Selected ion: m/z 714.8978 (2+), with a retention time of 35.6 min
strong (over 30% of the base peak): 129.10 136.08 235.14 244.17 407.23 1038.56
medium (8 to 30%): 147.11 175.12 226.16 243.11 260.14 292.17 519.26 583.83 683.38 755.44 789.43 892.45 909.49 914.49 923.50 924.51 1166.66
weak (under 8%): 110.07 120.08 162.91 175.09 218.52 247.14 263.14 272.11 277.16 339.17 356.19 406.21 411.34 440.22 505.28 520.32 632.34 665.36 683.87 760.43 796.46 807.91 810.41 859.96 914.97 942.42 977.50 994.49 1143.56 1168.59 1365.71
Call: VYKNQIYIYPK
Confidence in the match: very strong, 99%
Calculated monoisotopic mass: 1427.7813 Da
Intensity explained: 77%
Organism: Homo sapiens
Fragment ions: 129.10 [y1-H2O+]; 136.08 [immonium Y]; 147.11 [y1+]; 226.16 [y2-H2O+]; 235.14 [a2+]; 243.11 [int(NQ)]; 244.17 [y2+]; 263.14 [b2+]; 277.16 [int(IY)]; 292.17 [int(YK)]; 356.19 [int(NQI)]; 406.21 [int(YKN)]; 407.23 [y3+]; 505.28 [b4+]; 519.26 [int(NQIY)]; 520.32 [y4+]; 583.83 [y9++]; 665.36 [y10++]; 683.38 [y5+]; 796.46 [y6+]; 892.45 [b7-NH3+]; 924.51 [y7+]; 1038.56 [y8+]; 1166.66 [y9+]

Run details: Antibody cross-linked to CNBr-activated Sepharose 4B, pull-down from membrane or nuclear extracts; target band excised from Coomassie-stained SDS-PAGE, in-gel digested; LC-MS/MS on Q Exactive or LTQ Orbitrap Velos. The sample: material: SDS-PAGE gel band of immunoprecipitate; treatment: immunoprecipitation with monoclonal antibody; extract: antibody pull-down, in-gel digest. Proteolysis: trypsin. Note that fragmentation was by HCD.